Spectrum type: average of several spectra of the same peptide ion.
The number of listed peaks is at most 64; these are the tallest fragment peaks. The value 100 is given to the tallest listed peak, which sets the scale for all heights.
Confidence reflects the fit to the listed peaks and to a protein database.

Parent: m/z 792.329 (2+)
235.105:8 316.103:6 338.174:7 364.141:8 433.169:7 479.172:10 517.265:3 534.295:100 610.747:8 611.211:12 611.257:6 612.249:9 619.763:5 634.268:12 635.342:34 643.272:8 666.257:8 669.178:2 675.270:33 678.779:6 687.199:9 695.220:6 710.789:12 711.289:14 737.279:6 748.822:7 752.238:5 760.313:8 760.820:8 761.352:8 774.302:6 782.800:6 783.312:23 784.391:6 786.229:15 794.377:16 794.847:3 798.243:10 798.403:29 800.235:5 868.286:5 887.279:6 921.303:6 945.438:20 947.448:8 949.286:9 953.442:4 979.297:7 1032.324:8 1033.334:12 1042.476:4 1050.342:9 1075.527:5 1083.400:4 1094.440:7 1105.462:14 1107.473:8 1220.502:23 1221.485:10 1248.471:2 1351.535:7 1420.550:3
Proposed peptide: YAEN(+0.98)C(+57.02)M(+15.99)YTPVYR (99%)
Formula: C69H98N16O23S2 | Cleavages seen: 9 of 11 | Protein match: NADP-dependent malic enzyme, chloroplastic (MOD1, P16243) | Taxon: Zea mays
Labelled peaks:
235.105 8 b2
316.103 6 ?
338.174 7 y2
364.141 8 b3
433.169 7 ?
479.172 10 b4
517.265 3 y4-NH3
534.295 100 y4
610.747 8 y9^2+
611.211 12 ?
611.257 6 y9^2+ iso1
612.249 9 ?
619.763 5 ?
634.268 12 ?
635.342 34 y5
643.272 8 y10-CH4SO^2+
666.257 8 y10-H2O^2+
669.178 2 ?
675.270 33 y10^2+
678.779 6 y11-CH4SO^2+
687.199 9 ?
695.220 6 ?
710.789 12 y11^2+
711.289 14 y11^2+ iso1
737.279 6 ?
748.822 7 ?
752.238 5 ?
760.313 8 parent-CH4SO^2+
760.820 8 parent-CH4SO^2+ iso1
761.352 8 ?
774.302 6 ?
782.800 6 ?
783.312 23 parent-H2O^2+
784.391 6 ?
786.229 15 b6
794.377 16 ?
794.847 3 ?
798.243 10 ?
798.403 29 y6
800.235 5 ?
868.286 5 ?
887.279 6 ?
921.303 6 a7
945.438 20 y7
947.448 8 ?
949.286 9 b7
953.442 4 ?
979.297 7 ?
1032.324 8 b8-H2O
1033.334 12 ?
1042.476 4 ?
1050.342 9 b8
1075.527 5 ?
1083.400 4 b9-CH4SO
1094.440 7 ?
1105.462 14 y8
1107.473 8 ?
1220.502 23 y9
1221.485 10 ?
1248.471 2 ?
1351.535 7 ?
1420.550 3 y11

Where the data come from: This sample is of Zea mays origin. Fragmentation method: CID.